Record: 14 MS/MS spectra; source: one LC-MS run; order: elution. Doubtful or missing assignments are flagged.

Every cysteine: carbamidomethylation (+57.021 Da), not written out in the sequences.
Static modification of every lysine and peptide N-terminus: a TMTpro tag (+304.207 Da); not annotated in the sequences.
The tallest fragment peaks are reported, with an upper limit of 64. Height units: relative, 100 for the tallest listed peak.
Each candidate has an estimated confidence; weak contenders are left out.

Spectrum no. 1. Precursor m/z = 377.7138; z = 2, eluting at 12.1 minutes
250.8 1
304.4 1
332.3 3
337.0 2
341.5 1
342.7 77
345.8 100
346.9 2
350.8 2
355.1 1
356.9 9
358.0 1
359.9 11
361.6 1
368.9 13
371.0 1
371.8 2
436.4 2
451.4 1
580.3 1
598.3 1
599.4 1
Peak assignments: no ion series assigned
Peptide matches: no reliable match

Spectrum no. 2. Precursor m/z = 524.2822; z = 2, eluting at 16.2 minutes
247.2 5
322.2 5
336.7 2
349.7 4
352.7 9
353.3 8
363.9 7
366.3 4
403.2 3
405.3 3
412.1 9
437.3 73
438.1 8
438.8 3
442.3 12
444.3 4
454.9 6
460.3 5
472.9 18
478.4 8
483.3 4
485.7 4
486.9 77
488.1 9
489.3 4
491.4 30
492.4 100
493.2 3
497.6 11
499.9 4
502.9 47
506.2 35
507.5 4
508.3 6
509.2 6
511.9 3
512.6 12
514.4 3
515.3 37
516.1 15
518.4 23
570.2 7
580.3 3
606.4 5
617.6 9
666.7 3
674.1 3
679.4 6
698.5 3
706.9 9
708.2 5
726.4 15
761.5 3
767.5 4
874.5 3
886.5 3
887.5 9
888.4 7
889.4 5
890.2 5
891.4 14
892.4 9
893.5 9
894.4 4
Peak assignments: no ion series assigned
Peptide matches: no peptide assigned

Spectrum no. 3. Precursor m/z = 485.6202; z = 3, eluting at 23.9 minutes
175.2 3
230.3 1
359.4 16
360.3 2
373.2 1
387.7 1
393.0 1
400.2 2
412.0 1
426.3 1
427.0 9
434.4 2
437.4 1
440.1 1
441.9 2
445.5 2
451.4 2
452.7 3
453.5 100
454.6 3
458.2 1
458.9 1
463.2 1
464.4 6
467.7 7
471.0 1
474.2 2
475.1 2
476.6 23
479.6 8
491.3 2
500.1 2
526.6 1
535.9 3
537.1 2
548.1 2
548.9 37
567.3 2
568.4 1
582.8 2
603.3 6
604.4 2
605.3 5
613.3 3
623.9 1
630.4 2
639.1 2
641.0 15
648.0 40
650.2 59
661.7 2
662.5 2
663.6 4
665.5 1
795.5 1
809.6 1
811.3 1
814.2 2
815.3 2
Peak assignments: 175.2 y1, 359.4 y3, 474.2 y4, 603.3 y5, 427.0 b2++, 548.9 b4++, 605.3 b5++, 641.0 b6++, 360.3 y3 isotope, 604.4 y5 isotope
Peptide matches: {"KDEDIAR": "fair"}

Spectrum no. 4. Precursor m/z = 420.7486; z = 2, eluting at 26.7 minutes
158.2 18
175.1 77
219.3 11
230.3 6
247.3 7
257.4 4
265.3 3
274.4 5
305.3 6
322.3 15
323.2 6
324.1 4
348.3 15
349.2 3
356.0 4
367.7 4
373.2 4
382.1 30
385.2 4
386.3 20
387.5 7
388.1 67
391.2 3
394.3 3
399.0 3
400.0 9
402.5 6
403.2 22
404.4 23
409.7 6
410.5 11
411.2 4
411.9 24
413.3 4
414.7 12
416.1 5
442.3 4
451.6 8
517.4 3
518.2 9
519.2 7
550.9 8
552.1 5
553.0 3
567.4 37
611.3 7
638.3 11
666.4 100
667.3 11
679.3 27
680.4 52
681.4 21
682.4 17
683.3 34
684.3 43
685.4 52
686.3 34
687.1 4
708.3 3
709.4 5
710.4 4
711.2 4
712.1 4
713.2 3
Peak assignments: no ion series assigned
Peptide matches: not identified

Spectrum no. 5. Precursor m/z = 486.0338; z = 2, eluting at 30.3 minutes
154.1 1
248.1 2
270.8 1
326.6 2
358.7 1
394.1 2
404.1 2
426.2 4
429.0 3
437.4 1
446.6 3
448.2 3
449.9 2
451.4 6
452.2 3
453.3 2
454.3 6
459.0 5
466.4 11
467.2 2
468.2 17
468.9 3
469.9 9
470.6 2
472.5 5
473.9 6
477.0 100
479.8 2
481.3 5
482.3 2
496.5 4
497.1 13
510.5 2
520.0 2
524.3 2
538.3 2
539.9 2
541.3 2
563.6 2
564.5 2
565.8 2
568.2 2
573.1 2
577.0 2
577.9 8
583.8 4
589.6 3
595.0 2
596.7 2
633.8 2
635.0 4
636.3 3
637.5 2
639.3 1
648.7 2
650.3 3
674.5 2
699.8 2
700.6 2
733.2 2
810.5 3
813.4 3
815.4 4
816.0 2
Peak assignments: no ion series assigned
Peptide matches: unknown

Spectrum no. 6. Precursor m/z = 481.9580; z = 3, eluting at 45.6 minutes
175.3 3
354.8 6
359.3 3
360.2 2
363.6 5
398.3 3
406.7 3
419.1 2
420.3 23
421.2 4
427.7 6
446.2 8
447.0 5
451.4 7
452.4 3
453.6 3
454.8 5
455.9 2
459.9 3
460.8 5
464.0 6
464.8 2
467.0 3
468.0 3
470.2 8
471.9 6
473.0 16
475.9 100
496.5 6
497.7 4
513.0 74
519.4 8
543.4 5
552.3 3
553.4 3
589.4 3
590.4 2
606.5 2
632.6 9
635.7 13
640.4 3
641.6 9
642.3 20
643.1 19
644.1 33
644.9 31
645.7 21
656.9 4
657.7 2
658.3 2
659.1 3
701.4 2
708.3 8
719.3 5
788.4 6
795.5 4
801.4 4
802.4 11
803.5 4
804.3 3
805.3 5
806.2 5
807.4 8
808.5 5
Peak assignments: 175.3 y1, 359.3 y3, 513.0 y9++, 420.3 b1, 519.4 b2, 632.6 b3, 635.7 b9++, 475.9 precursor-H2O+++, 421.2 b1 isotope
Peptide matches: {"DVLSPLRPSR": "tentative"}

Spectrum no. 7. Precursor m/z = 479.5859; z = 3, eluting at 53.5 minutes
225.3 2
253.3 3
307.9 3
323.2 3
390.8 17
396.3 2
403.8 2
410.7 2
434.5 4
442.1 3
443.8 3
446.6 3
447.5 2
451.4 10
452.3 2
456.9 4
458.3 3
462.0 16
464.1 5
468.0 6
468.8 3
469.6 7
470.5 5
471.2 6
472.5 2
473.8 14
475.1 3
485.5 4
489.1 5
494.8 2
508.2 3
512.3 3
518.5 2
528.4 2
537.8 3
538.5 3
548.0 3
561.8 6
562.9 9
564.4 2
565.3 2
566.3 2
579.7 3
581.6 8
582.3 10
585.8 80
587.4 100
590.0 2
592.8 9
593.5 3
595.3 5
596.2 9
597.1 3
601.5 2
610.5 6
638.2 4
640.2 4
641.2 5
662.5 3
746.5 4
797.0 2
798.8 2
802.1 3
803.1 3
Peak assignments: no ion series assigned
Peptide matches: unassigned

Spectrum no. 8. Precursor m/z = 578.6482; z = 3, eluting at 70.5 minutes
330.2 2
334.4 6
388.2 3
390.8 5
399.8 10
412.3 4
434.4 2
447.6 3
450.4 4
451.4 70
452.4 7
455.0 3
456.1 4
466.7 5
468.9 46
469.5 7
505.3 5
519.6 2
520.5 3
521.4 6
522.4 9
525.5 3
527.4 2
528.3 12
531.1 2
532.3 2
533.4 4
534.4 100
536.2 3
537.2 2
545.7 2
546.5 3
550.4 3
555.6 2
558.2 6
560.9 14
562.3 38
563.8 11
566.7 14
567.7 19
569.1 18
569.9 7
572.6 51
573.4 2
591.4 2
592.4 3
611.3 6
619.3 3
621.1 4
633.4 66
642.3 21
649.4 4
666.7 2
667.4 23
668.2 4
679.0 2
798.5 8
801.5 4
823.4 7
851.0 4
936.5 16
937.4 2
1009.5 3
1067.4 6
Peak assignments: 451.4 y1, 667.4 y3, 798.5 y4, 399.8 y4++, 823.4 b4, 936.5 b5, 468.9 b5++, 534.4 b6++, 642.3 b8++, 562.3 y2-H2O, 649.4 y3-H2O, 633.4 b8-H2O++, 572.6 precursor-H2O+++, 452.4 y1 isotope, 668.2 y3 isotope, 937.4 b5 isotope
Peptide matches: {"LM(ox)EEIMSEK": "fair"}

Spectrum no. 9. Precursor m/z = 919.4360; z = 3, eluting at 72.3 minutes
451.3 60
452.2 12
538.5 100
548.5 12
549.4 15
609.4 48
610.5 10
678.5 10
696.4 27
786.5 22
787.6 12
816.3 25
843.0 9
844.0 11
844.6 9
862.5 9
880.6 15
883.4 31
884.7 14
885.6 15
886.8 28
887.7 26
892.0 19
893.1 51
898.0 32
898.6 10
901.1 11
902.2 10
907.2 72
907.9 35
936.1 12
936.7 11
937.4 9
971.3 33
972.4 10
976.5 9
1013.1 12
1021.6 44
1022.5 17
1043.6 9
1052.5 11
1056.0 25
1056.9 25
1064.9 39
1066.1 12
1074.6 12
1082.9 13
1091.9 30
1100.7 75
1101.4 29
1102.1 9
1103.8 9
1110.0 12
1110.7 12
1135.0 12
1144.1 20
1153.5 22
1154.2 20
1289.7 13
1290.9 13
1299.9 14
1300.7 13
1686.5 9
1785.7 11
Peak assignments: no ion series assigned
Peptide matches: not identified

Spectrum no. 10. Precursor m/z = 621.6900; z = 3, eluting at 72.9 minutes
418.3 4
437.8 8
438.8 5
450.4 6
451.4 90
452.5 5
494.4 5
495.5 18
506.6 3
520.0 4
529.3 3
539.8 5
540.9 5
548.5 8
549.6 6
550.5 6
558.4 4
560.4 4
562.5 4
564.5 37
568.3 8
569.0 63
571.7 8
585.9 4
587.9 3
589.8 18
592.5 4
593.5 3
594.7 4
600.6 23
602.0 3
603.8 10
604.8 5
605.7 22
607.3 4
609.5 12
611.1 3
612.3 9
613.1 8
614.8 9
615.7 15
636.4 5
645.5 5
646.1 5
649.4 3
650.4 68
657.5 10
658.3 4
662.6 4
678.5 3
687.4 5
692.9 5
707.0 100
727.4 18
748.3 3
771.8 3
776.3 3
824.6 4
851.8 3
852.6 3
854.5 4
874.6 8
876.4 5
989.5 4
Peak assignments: 451.4 y1, 564.5 y2, 727.4 y3, 874.6 y4, 748.3 b5, 876.4 b6, 989.5 b7, 495.5 b7++, 569.0 b8++, 650.4 b9++, 707.0 b10++, 615.7 precursor-H2O+++, 452.5 y1 isotope
Peptide matches: {"SAGVEQLM(ox)YIK": "good"}
Precursor mass error: +0.7 ppm
Matched intensity: 59%
Bond coverage: 6 of 10
Protein match: Protein FAM50A (FAM50A, Q14320)

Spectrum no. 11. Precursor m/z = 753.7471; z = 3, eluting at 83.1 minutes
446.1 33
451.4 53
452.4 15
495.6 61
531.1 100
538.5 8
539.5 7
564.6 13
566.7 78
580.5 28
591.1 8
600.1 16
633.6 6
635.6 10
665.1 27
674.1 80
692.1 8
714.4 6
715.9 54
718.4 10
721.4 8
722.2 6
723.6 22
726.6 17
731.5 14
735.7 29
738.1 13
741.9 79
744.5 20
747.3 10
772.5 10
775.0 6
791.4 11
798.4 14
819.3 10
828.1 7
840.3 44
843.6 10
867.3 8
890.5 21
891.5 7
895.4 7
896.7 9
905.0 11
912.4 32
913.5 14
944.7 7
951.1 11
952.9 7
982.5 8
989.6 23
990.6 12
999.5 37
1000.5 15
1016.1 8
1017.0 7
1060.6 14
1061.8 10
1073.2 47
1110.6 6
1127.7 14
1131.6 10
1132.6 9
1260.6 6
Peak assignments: no ion series assigned
Peptide matches: not identified

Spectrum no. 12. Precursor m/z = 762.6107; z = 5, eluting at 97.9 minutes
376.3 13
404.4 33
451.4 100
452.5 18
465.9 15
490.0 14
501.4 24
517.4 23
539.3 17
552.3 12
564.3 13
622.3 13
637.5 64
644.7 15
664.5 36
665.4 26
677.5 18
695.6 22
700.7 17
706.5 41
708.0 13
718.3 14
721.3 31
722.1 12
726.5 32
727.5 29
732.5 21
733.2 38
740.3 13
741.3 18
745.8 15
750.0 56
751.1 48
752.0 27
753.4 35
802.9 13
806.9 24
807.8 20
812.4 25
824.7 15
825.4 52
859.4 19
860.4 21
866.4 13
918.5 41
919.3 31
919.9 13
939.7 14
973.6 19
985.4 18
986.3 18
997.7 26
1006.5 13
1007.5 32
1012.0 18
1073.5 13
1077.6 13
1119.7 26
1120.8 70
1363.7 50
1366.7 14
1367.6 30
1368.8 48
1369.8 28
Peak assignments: no ion series assigned
Peptide matches: no reliable match

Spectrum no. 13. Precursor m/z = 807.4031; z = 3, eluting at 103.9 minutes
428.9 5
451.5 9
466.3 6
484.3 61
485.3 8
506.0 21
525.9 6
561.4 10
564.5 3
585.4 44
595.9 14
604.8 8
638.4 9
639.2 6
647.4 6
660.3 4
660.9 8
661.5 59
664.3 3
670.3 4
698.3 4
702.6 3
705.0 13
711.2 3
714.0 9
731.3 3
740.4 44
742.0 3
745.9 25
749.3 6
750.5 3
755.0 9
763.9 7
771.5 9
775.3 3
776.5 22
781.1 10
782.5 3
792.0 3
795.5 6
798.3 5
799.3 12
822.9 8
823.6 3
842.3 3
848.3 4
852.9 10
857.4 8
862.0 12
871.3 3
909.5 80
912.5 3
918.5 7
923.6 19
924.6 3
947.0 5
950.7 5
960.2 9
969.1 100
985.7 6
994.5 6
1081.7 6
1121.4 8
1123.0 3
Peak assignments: 484.3 y4, 585.4 y5, 698.3 y6, 799.3 y7, 912.5 y8, 564.5 y10++, 1121.4 b6, 561.4 b6++, 755.0 b10++, 862.0 b12++, 918.5 b13++, 969.1 b14++, 466.3 y4-H2O, 745.9 b10-H2O++, 852.9 b12-H2O++, 909.5 b13-H2O++, 960.2 b14-H2O++, 485.3 y4 isotope
Peptide matches: {"YFDDEFTAQSITITPPDR": "good"}
Precursor mass error: +0.3 ppm
Matched intensity: 51%
Bond coverage: 7 of 17
Protein match: RAC-beta serine/threonine-protein kinase (AKT2, P31751)

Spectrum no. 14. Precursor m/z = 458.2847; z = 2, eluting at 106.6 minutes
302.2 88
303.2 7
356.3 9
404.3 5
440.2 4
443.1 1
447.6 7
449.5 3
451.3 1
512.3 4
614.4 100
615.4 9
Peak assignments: no ion series assigned
Peptide matches: no reliable match

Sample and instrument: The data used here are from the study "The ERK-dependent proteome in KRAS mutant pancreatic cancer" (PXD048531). Sample from Homo sapiens. Urea lysis, reduction/alkylation, LysC/trypsin digestion, TMTpro 16-plex labelling, high-pH RP fractionation (24 proteome fractions; Fe-NTA then TiO2 phosphoenrichment), nanoLC C18 120 min on Orbitrap Fusion Lumos, SPS-MS3 for proteome, HCD MS2 for phosphoproteome. The sample: material: cultured cells; health: pancreatic ductal adenocarcinoma (KRAS mutant); extract: total peptides (global proteome); multiplexed conditions: SCH772984 1 uM vs vehicle (DMSO), 1 h and 24 h; fraction: 15. For digestion, trypsin was used. Instrument: Orbitrap Fusion Lumos; fragmentation: CID. Fragment m/z values are accurate only to about 0.5.